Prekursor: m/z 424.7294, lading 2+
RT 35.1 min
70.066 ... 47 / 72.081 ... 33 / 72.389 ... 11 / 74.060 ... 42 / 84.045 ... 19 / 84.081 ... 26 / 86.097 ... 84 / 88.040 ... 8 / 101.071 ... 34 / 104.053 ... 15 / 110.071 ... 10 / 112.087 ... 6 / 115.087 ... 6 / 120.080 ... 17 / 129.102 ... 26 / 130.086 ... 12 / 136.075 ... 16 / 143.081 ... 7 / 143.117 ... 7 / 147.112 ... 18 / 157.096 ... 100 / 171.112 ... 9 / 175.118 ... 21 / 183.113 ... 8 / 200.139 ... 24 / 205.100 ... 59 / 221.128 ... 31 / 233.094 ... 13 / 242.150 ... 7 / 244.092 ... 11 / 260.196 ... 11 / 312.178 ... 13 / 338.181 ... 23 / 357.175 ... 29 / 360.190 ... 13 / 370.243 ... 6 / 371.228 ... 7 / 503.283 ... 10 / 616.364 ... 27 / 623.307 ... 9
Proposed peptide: TMLDQIK (fairly confident, 95%)
Calculated monoisotopic mass: 847.4473 Da; Cleavages seen: 4 of 6; Residues the ladder does not order: T1-M2, D4-Q5
Ion assignments:
- 147.11: y1
- 260.20: y2
- 503.28: y4
- 616.36: y5
- 233.09: b2
- 129.10: y1-H2O
- 130.09: y1-NH3
- 370.24: y3-H2O
- 371.23: y3-NH3
- 74.06: a1
- 205.10: a2
- 357.18: int LDQ
- 84.05: imm(Q-NH3)
- 84.08: imm(K-NH3)
- 86.10: imm(L/I)
- 88.04: imm(D)
- 101.07: imm(Q)
- 104.05: imm(M)

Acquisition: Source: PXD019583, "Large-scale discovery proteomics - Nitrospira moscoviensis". The material is from Nitrospira moscoviensis. Sample details: run type: fraction series; strain: M-1; genome: NZ_CP011801.1; material: cells; medium: NOB mineral salts medium with nitrite; setting: membrane bioreactor, steady state; extract: soluble protein fraction, high pH reversed-phase fractionated; fraction: high pH fraction 3. Protein cleavage by trypsin. Spectrometer: Q Exactive.